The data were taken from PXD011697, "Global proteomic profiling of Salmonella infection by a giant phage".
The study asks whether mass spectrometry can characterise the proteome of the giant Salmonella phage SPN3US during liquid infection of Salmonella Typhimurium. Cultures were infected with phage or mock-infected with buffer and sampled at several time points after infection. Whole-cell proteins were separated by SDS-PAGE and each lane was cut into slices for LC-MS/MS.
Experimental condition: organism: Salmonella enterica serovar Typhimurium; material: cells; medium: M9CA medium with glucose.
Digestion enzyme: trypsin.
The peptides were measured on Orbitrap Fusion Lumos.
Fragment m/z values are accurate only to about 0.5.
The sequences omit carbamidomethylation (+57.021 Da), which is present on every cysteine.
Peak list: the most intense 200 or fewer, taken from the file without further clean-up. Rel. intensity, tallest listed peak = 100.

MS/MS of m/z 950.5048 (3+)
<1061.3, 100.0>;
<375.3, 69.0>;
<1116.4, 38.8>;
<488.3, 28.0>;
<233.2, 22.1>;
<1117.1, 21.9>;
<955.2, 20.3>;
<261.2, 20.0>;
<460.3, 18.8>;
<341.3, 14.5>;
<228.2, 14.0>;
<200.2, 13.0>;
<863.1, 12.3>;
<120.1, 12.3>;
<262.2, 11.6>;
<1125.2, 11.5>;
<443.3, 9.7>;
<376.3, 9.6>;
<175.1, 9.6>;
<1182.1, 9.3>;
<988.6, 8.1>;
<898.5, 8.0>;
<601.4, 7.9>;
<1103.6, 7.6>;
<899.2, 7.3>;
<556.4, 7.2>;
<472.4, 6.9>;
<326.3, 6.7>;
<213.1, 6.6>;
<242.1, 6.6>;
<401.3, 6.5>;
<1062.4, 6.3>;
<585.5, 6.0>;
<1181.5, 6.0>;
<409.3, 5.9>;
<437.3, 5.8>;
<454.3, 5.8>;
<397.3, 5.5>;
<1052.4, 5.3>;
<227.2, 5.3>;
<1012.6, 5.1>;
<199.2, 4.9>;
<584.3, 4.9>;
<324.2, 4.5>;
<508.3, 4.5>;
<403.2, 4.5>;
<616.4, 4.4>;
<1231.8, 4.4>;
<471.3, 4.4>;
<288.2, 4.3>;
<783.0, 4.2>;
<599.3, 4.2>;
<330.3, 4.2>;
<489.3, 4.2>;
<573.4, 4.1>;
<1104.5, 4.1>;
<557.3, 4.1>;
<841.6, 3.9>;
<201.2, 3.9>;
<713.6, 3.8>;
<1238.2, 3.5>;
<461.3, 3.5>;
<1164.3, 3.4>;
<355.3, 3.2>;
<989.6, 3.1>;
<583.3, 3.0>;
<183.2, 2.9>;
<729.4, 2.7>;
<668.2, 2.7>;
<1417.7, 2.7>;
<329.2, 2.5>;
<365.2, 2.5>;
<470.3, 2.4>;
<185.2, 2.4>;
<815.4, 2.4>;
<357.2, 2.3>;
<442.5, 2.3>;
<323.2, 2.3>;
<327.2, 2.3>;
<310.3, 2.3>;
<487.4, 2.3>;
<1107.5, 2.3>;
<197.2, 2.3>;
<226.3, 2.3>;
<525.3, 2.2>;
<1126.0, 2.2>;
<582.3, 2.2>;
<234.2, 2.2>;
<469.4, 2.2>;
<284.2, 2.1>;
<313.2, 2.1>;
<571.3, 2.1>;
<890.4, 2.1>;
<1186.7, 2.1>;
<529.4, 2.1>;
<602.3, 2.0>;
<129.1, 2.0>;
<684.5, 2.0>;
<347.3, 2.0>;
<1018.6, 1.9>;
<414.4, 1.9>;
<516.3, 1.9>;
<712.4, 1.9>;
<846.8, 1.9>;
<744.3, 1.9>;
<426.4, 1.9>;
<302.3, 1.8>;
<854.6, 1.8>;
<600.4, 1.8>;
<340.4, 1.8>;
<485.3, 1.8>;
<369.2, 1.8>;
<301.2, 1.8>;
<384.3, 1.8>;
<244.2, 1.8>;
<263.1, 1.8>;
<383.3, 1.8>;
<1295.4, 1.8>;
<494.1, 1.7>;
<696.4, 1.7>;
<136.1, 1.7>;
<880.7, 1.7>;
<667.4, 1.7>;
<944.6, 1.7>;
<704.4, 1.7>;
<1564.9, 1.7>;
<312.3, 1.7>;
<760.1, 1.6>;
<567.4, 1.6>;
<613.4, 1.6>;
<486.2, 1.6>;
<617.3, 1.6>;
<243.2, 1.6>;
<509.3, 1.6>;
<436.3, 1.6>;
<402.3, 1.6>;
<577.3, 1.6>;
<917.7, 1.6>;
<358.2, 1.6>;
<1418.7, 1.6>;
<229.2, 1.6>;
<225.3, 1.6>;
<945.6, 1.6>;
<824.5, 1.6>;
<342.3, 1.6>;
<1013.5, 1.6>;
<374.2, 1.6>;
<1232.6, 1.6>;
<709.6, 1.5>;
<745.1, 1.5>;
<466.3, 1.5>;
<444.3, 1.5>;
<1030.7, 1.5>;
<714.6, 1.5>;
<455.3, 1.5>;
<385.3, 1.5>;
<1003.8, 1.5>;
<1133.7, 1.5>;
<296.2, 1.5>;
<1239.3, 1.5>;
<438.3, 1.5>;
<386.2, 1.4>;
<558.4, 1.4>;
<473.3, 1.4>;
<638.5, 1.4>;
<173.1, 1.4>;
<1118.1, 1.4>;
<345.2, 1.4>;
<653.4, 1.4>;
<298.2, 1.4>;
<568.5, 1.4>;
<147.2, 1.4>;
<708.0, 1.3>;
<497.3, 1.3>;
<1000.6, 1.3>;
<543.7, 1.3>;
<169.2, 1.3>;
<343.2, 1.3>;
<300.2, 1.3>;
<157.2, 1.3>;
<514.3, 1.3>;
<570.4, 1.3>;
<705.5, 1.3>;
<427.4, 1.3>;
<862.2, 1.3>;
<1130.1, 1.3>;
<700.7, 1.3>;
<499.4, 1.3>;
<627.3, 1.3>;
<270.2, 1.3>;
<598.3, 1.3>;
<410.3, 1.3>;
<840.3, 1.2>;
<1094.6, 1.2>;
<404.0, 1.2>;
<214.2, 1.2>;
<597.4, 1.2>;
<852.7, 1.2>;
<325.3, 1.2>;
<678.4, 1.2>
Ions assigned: 175.1 y1 +R | 288.2 y2 +I | 401.3 y3 +L | 472.4 y4 +A | 585.5 y5 +L | 713.6 y6 +Q | 841.6 y7 +Q | 988.6 y8 +F | 1103.6 y9 +D | 1231.8 y10 +K | 616.4 y10++ | 1417.7 y12 +GE | 783.0 y13++ +F | 863.1 y14++ +C | 898.5 y15++ +A | 955.2 y16++ +I | 1012.6 y17++ +D | 1061.3 y18++ +P | 1125.2 y19++ +Q | 1238.2 y21++ +LI | 261.2 b2 +LF | 375.3 b3 +N | 488.3 b4 +L | 601.4 b5 +I | 729.4 b6 +Q | 1116.4 y19-H2O++ | 470.3 b4-H2O | 584.3 b5-NH3 | 233.2 a2 | 460.3 a4 | 573.4 a5 | 120.1 imm(F) | 376.3 b3 iso1 | 402.3 y3 iso1 | 473.3 y4 iso1 | 489.3 b4 iso1 | 602.3 b5 iso1 | 714.6 y6 iso1 | 989.6 y8 iso1 | 1104.5 y9 iso1 | 1232.6 y10 iso1 | 1418.7 y12 iso1
Likeliest peptide: LFNLIQPDIACFGEKDFQQLALIR
Certainty: 0.99
Modified residues: only the fixed ones
Theoretical neutral mass: 2848.4946 Da
Share of listed intensity explained: 53%
Bond coverage: 21 of 23